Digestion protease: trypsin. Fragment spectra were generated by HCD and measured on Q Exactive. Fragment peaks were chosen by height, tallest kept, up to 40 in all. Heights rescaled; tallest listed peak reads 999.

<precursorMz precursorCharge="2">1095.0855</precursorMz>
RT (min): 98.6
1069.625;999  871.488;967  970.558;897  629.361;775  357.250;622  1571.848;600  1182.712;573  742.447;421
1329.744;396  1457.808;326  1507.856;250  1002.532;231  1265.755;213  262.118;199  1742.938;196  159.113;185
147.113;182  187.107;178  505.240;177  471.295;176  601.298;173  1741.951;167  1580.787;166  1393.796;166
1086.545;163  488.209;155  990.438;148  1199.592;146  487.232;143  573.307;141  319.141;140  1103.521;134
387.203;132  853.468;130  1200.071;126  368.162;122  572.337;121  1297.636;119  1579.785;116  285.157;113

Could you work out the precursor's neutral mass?
The neutral mass is 2188.156 Da, from (m/z − 1.00728) × 2.

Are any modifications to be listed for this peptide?
Yes, it has oxidation on M9.

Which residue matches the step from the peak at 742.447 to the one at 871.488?
The spacing of 129.041 matches glutamate (E), whose residue mass is 129.043.

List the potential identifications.
SVFNGLNQM[+15.9949]IVVELGTNPLK - 0.99

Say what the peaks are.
[(147.113, "y1"), (357.250, "y3"), (471.295, "y4"), (572.337, "y5"), (629.361, "y6"), (742.447, "y7"), (871.488, "y8"), (970.558, "y9"), (1069.625, "y10"), (1182.712, "y11"), (1329.744, "y12"), (1457.808, "y13"), (1571.848, "y14"), (1741.951, "y16"), (187.107, "b2"), (505.240, "b5"), (1265.755, "y12-CH4SO"), (1393.796, "y13-CH4SO"), (1507.856, "y14-CH4SO"), (487.232, "b5-H2O"), (488.209, "b5-NH3"), (601.298, "b6-NH3"), (990.438, "b9-NH3"), (1103.521, "b10-NH3"), (159.113, "a2"), (262.118, "internal-FN"), (285.157, "internal-NGL"), (319.141, "internal-FNG")]

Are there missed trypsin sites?
No missed sites.

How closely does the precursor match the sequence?
Referenced to the computed m/z of 1095.0854, the error is +0.1 ppm.

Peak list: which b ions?
b2 and b5.